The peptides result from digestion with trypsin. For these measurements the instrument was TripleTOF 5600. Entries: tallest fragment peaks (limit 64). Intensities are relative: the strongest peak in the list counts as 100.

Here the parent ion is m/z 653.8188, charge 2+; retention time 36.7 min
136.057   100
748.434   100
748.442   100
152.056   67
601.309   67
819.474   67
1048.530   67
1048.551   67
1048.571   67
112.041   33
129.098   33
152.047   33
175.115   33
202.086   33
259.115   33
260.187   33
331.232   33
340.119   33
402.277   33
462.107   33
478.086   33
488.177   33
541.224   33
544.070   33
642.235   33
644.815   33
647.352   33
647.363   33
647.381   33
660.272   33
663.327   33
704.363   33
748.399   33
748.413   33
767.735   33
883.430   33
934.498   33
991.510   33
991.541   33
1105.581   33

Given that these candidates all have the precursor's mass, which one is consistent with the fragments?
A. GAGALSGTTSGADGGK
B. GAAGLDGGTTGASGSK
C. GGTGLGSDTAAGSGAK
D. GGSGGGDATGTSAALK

GGSGGGDATGTSAALK, listed as D. Compare the matched b and y ions: 0 for A, 0 for B, 0 for C and 9 for D.

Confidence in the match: 0.99
Annotation:
202.086	b3
331.232	y3
402.277	y4
488.177	b7
642.235	b9-H2O
644.815	precursor-H2O++
647.381	y7
660.272	b9
748.413	y8
819.474	y9
934.498	y10
991.510	y11
1048.530	y12